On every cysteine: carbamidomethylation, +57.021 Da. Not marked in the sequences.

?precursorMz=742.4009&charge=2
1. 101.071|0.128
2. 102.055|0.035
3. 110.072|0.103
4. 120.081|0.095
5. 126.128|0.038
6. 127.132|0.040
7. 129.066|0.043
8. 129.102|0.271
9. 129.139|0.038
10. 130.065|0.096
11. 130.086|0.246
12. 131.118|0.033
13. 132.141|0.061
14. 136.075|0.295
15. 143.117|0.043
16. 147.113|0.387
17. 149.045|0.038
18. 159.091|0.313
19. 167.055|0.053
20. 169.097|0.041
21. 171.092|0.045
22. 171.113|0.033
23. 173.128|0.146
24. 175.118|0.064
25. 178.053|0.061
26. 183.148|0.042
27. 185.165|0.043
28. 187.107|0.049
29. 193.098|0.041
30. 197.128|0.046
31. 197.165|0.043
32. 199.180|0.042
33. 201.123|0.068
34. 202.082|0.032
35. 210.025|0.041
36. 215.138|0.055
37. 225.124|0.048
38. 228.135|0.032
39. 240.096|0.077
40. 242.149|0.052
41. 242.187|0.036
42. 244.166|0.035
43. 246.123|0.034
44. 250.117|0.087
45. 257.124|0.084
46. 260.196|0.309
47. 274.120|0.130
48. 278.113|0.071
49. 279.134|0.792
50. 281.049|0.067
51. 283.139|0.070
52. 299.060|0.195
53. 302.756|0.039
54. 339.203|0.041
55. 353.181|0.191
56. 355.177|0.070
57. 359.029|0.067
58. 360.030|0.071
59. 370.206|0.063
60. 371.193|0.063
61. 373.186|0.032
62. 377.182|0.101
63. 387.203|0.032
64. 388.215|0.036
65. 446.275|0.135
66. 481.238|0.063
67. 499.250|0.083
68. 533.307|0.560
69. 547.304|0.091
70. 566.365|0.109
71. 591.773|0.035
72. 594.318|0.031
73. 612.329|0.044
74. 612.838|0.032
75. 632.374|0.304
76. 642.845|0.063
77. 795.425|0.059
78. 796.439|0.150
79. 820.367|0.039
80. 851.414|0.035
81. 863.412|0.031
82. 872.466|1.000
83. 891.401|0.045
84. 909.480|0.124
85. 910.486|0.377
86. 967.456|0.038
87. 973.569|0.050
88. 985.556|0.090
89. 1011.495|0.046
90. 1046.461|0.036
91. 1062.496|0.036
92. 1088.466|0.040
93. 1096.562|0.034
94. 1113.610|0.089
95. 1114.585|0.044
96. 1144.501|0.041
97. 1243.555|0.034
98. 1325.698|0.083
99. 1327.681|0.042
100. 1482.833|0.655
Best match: ELQQIPLDLMQR
Confidence in the match: 0.99
Calculated monoisotopic mass: 1482.7864 Da; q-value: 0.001; Observed mass: 1482.787 Da; Order taken from the database: E1-Q3, L7-D8, L9-Q11
Fragment ions: 101.071 (Imm-Q), 102.055 (a1), 175.118 (y1), 215.138 (a2), 225.124 (b2-H2O), 353.181 (b3-H2O), 371.193 (b3), 388.215 (y6++), 481.238 (b4-H2O), 499.250 (b4), 547.304 (y4), 594.318 (b5-H2O), 612.329 (b5), 872.466 (y7), 985.556 (y8), 1096.562 (y9-NH3), 1113.610 (y9)

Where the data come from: The protease used was trypsin. Fragment m/z values are singly charged equivalents where a charge could be assigned, and as recorded otherwise.